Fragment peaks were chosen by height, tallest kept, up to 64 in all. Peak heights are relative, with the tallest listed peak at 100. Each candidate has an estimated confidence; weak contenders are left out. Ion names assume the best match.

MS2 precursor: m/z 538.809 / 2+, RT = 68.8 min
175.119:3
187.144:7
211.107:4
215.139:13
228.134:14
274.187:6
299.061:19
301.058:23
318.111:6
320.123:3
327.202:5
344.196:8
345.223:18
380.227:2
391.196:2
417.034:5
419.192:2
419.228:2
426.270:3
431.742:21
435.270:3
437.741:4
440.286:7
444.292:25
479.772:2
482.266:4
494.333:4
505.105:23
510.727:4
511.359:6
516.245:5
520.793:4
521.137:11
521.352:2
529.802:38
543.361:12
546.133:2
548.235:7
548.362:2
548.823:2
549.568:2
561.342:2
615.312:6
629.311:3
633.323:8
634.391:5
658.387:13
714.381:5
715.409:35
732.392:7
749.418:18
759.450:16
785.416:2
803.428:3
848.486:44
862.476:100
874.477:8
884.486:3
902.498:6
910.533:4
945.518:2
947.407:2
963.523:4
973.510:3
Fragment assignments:
175.119,y1
274.187,y2
345.223,y3
444.292,y4
543.361,y5
658.387,y6
715.409,y7
862.476,y8
431.742,y8++
963.523,y9
482.266,y9++
215.139,b2
419.228,b4
633.323,b6
732.392,b7
803.428,b8
902.498,b9
945.518,y9-H2O
344.196,b3-H2O
516.245,b5-H2O
615.312,b6-H2O
714.381,b7-H2O
785.416,b8-H2O
884.486,b9-H2O
187.144,a2
529.802,precursor-H2O++
320.123,internal FGD
419.192,internal FGDV
Best match: LTFGDVVAVR
Probability correct: 99%
Also possible: none close
Mods: none; Formula: C49H81N13O14; Share of listed intensity explained: 57%; Bonds covered: 9 of 9; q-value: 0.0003; Organism: Homo sapiens
Likely co-fragmented peptide: MADPNIRFL, 2+, precursor 538.78. Ions: b3 318.111, y3 435.270, y6 759.450, y7 874.477

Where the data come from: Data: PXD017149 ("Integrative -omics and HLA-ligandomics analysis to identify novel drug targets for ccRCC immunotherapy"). Sampled organism(s): Homo sapiens. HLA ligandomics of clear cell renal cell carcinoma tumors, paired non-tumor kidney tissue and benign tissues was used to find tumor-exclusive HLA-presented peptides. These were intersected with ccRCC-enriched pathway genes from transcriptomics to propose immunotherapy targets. Sample conditions: material: tumor tissue; clinical group: clear cell renal cell carcinoma; extract: HLA class I peptides (W6/32 immunoprecipitation). Peptides analyzed as is, no protease digest. Spectra from LTQ Orbitrap, fragmentation method CID.